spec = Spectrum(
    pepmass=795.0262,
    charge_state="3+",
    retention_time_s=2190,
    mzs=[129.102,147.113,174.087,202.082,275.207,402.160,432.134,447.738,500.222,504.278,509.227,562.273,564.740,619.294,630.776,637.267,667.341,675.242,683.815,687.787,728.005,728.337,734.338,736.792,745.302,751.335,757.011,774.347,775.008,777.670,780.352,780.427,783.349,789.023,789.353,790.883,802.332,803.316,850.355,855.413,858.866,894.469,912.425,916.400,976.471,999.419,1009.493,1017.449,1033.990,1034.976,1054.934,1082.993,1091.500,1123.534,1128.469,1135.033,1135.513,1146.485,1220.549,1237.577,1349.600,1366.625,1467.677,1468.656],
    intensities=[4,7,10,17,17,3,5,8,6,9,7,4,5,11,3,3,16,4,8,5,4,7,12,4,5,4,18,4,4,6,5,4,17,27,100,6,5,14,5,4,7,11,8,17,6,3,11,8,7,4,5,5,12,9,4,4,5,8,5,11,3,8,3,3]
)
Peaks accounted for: 147.11 is y1 | 275.21 is y2 | 504.28 is y4 | 667.34 is y5 | 780.43 is y6 | 894.47 is y7 | 447.74 is y7 2+ | 1009.49 is y8 | 1123.53 is y9 | 562.27 is y9 2+ | 1237.58 is y10 | 619.29 is y10 2+ | 1366.63 is y11 | 683.82 is y11 2+ | 1467.68 is y12 | 734.34 is y12 2+ | 790.88 is y13 2+ | 912.43 is y15 2+ | 976.47 is y16 2+ | 1033.99 is y17 2+ | 1091.50 is y18 2+ | 728.01 is y18 3+ | 757.01 is y19 3+ | 202.08 is b2 | 432.13 is b4 | 803.32 is b7 | 402.16 is b7 2+ | 916.40 is b8 | 1017.45 is b9 | 509.23 is b9 2+ | 1146.49 is b10 | 630.78 is b11 2+ | 687.79 is b12 2+ | 745.30 is b13 2+ | 802.33 is b14 2+ | 858.87 is b15 2+ | 1054.93 is b18 2+ | 129.10 is y1-H2O | 1220.55 is y10-NH3 | 1349.60 is y11-NH3 | 1082.99 is y18-NH3 2+ | 500.22 is b9-H2O 2+ | 1128.47 is b10-H2O | 564.74 is b10-H2O 2+ | 736.79 is b13-NH3 2+ | 850.36 is b15-NH3 2+ | 174.09 is a2 | 789.02 is prec-H2O 3+ | 789.35 is prec-NH3 3+ | 728.34 is y18 3+ 13C
Top hit: NSDDKDQLTENNDNLYNDKK, secure, 99%
Modifications: none; Calculated mass: 2382.0571 Da; Precursor mass error: -0.2 ppm; Backbone bonds with an ion: 17 of 19; Source protein: Pre-mRNA-splicing factor sap145 (sap145, Q9UUI3); Residues: 55-74; Organism: Schizosaccharomyces pombe; Order not fixed by the main ion series: D6-Q7, N17-D18

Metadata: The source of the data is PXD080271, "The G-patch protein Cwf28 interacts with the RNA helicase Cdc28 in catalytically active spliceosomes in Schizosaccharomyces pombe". Sample source (organism): Schizosaccharomyces pombe. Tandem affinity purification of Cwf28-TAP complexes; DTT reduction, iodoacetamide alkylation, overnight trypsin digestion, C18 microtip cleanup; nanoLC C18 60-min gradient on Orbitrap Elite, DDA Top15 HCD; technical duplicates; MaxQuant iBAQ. The sample: strain: h- cwf28-TAP::KanMX4; genotype: Cwf28 C-terminally TAP-tagged; material: tandem affinity purification eluate from cells; treatment: bait: Cwf28-TAP; medium: YE + 5S, 32 °C; extract: tandem affinity purification, tryptic digest. Protease used: trypsin. Spectra were recorded on LTQ Orbitrap Elite using HCD fragmentation.